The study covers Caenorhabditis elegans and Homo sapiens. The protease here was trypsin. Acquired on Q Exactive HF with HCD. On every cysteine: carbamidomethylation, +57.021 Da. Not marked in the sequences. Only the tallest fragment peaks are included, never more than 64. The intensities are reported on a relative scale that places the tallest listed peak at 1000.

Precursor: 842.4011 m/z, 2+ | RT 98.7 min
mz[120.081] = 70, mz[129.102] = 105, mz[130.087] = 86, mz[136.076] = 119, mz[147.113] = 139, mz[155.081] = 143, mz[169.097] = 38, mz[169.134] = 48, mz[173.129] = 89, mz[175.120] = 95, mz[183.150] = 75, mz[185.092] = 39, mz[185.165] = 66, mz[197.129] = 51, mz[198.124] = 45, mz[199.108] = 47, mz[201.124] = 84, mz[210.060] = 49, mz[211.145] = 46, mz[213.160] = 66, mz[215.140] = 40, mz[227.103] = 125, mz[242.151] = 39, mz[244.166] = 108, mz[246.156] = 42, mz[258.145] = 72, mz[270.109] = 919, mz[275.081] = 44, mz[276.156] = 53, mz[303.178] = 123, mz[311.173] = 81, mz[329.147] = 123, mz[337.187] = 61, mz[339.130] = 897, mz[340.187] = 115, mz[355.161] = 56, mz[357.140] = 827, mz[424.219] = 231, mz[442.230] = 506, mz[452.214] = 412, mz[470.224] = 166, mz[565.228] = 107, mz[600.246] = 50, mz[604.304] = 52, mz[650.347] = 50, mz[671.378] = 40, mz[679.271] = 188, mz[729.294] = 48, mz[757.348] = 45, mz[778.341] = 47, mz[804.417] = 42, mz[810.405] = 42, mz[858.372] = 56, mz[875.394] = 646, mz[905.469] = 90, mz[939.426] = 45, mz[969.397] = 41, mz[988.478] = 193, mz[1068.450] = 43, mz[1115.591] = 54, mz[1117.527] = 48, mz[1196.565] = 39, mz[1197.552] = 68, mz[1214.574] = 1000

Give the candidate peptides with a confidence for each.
{"PGDSIPELPVNCEEK": 0.99}

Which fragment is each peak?
y1 (147.113); y2 (276.156); y4 (565.228); y5 (679.271); y6 (778.341); y7 (875.394); y8 (988.478); y9 (1117.527); y10 (1214.574); b2 (155.081); b3 (270.109); b4 (357.140); b5 (470.224); y1-18 (129.102); y1-17 (130.087); y2-18 (258.145); y7-17 (858.372); y10-18 (1196.565); y10-17 (1197.552); b4-18 (339.130); b5-18 (452.214); a4 (329.147); a5 (442.230); internal-PV-28 (169.134); internal-SI-28 (173.129); internal-IP-28 (183.150); internal-PV (197.129); internal-PE-28 (199.108); internal-SI (201.124); internal-IP (211.145); internal-PE (227.103); internal-NC (275.081); internal-PVN (311.173); internal-IPE (340.187); internal-PVNCE (600.246); internal-PELPVN (650.347)

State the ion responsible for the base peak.
mz=1214.574; ion=y10; description=the last 10 residues (PELPVNCEEK), charge 1+